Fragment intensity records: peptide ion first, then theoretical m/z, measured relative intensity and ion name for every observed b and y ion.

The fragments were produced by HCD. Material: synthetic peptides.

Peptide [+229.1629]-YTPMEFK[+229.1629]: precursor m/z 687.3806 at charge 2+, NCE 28
494.281 / 100.00 = b2+
880.480 / 91.02 = y5+
393.234 / 72.02 = b1+
523.344 / 35.01 = y2+
981.528 / 35.01 = y6+
376.276 / 33.01 = y1+
851.417 / 22.00 = b5+
652.387 / 14.00 = y3+
491.267 / 8.00 = y6++
722.374 / 7.00 = b4+
783.427 / 5.00 = y4+
440.744 / 4.00 = y5++
998.485 / 4.00 = b6+

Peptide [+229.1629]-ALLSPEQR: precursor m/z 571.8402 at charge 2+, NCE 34
303.178 / 100.00 = y2+
614.407 / 58.98 = b4+
840.503 / 56.98 = b6+
527.375 / 36.01 = b3+
301.207 / 29.00 = b1+
175.119 / 28.00 = y1+
414.291 / 28.00 = b2+
842.473 / 18.01 = y7+
616.305 / 16.00 = y5+
729.389 / 16.00 = y6+
968.561 / 10.00 = b7+
529.273 / 9.00 = y4+

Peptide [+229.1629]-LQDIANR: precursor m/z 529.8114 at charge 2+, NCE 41
586.340 / 100.00 = b3+
175.119 / 66.99 = y1+
473.283 / 60.99 = y4+
343.254 / 20.00 = b1+
699.424 / 20.00 = b4+
471.313 / 16.00 = b2+
770.461 / 14.00 = b5+
716.369 / 13.00 = y6+
588.310 / 7.00 = y5+
360.199 / 6.00 = y3+
289.162 / 5.00 = y2+

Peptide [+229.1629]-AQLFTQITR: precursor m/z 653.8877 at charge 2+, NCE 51
429.266 / 100.00 = b2+
301.207 / 56.01 = b1+
175.119 / 48.00 = y1+
542.350 / 43.99 = b3+
689.418 / 13.00 = b4+
276.167 / 9.00 = y2+
790.466 / 3.00 = b5+
517.309 / 2.00 = y4+
618.357 / 2.00 = y5+
765.425 / 1.00 = y6+

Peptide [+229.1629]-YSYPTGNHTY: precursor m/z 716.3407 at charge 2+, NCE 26
625.804 / 100.00 = b9++
1012.494 / 81.98 = b7+
575.280 / 68.02 = b8++
643.329 / 29.00 = b3+
420.188 / 16.00 = y3+
841.429 / 15.00 = b5+
898.451 / 13.00 = b6+
789.353 / 11.00 = y7+
283.129 / 10.00 = y2+
393.234 / 7.00 = b1+
480.266 / 7.00 = b2+
1149.553 / 6.00 = b8+
591.252 / 5.00 = y5+
1039.448 / 4.00 = y9+
182.081 / 3.00 = y1+
534.231 / 3.00 = y4+
952.416 / 3.00 = y8+
692.300 / 2.00 = y6+

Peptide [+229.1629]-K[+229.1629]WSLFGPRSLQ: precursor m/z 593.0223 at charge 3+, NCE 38
430.773 / 100.00 = b3++
589.360 / 75.00 = b6++
294.218 / 71.00 = b1++
487.315 / 68.99 = b4++
560.850 / 68.99 = b5++
147.076 / 66.99 = y1+
804.436 / 50.98 = y7+
657.368 / 41.99 = y6+
387.257 / 39.99 = b2++
1004.552 / 25.00 = y9+
1190.632 / 24.00 = y10+
917.520 / 18.99 = y8+
600.346 / 18.01 = y5+
260.160 / 15.00 = y2+
587.428 / 11.00 = b1+
637.887 / 7.00 = b7++
860.539 / 7.00 = b3+
1120.692 / 5.00 = b5+
715.937 / 4.00 = b8++
973.624 / 4.00 = b4+
815.995 / 3.00 = b10++

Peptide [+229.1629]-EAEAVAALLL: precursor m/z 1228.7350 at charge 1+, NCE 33
871.472 / 100.00 = b7+
800.435 / 74.02 = b6+
984.556 / 56.98 = b8+
630.330 / 46.00 = b4+
430.250 / 18.01 = b2+
1097.640 / 18.01 = b9+

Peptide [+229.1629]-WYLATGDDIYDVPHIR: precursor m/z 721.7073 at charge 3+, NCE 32
1151.557 / 100.00 = b8+
522.315 / 98.00 = y4+
899.473 / 91.02 = y7+
763.434 / 64.01 = b4+
736.410 / 56.98 = y6+
621.383 / 54.00 = y5+
692.397 / 40.99 = b3+
864.482 / 23.00 = b5+
579.313 / 20.00 = b2+
261.661 / 18.99 = y4++
1264.641 / 17.00 = b9+
450.240 / 14.00 = y7++
175.119 / 13.00 = y1+
1036.530 / 12.00 = b7+
1012.557 / 10.00 = y8+
425.262 / 8.00 = y3+
1542.731 / 8.00 = b11+
311.195 / 6.00 = y5++
416.250 / 6.00 = b1+
921.503 / 6.00 = b6+
288.203 / 5.00 = y2+
1127.584 / 5.00 = y9+
1299.633 / 5.00 = y11+
1242.611 / 3.00 = y10+
213.135 / 2.00 = y3++
1400.680 / 2.00 = y12+
1641.800 / 2.00 = b12+
368.709 / 1.00 = y6++
506.782 / 1.00 = y8++

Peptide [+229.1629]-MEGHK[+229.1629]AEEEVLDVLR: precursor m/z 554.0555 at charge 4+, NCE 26
500.590 / 100.00 = b9+++
533.613 / 56.98 = b10+++
615.382 / 47.00 = y5+
502.298 / 39.99 = y4+
457.576 / 33.01 = b8+++
414.562 / 29.00 = b7+++
750.382 / 29.00 = b9++
799.916 / 18.01 = b10++
387.271 / 15.00 = y3+
609.650 / 15.00 = b12+++
714.451 / 15.00 = y6+
371.548 / 14.00 = b6+++
347.869 / 13.00 = b5+++
571.308 / 9.00 = b11+++
621.339 / 9.00 = b7++
843.493 / 9.00 = y7+
342.670 / 8.00 = b4++
575.323 / 8.00 = y13+++
685.861 / 8.00 = b8++
765.440 / 8.00 = y11++
972.536 / 8.00 = y8+
308.195 / 7.00 = y5++
521.299 / 7.00 = b5++
490.253 / 6.00 = b2+
175.119 / 5.00 = y1+
556.818 / 4.00 = b6++
1101.579 / 4.00 = y9+
288.203 / 3.00 = y2+
357.729 / 3.00 = y6++
547.275 / 3.00 = b3+
1172.616 / 3.00 = y10+
556.316 / 2.00 = y12+++
913.972 / 2.00 = b12++
642.673 / 1.00 = b13+++